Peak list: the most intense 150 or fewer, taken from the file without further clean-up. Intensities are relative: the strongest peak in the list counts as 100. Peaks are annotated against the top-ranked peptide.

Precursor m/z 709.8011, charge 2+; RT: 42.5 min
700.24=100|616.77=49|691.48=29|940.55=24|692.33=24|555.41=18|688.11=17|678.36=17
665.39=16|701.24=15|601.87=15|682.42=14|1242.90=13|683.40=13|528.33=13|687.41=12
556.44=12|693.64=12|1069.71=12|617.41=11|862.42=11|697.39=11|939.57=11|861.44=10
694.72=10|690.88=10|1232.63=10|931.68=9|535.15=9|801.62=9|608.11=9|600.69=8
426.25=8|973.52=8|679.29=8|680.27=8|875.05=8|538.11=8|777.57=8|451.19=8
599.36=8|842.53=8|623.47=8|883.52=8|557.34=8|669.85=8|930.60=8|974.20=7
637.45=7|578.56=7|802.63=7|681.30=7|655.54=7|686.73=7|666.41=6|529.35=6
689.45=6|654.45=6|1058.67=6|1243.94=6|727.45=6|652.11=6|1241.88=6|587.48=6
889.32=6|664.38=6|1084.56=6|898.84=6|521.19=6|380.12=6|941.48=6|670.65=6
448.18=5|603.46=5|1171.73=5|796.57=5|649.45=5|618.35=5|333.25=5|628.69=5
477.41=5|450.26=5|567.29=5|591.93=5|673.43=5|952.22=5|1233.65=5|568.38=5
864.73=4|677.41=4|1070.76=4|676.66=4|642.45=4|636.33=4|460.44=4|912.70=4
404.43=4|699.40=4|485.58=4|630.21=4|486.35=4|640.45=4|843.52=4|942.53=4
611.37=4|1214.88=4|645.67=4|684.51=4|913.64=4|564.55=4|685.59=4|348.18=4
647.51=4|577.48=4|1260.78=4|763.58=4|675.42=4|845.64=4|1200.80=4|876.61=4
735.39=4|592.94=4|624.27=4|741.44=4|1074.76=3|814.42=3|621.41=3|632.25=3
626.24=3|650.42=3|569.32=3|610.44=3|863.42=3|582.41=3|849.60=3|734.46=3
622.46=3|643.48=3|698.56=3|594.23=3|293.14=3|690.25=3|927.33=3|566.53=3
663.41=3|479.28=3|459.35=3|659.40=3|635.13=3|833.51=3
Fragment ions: y6 (678.36), y7 +V (777.57), y8 +Y (940.55), y9 +E (1069.71), b4 (479.28), b5 +Y (642.45), b6 +V (741.44), a4 (451.19), y6 iso1 (679.29), y8 iso1 (941.48), y9 iso1 (1070.76)
Peptide call: FAMEYVDEDGSR [strong, 90%]
Elemental formula: C60H87N15O23S
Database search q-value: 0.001
Residues whose order the peaks leave open: F1-M3, D7-R12

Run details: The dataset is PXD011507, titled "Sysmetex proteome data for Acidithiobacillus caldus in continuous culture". The sample analysed here came from Acidithiobacillus caldus. The sample: strain: DSM 8584; genome: GCF_000175575.2; setting: axenic continuous culture, 38 °C; medium: Mackintosh basal salt medium with 5 mM potassium tetrathionate, pH 2.0. Protease: trypsin. Instrument = LTQ Orbitrap Elite; fragmentation = CID. Fragment tolerance: 0.5 m/z.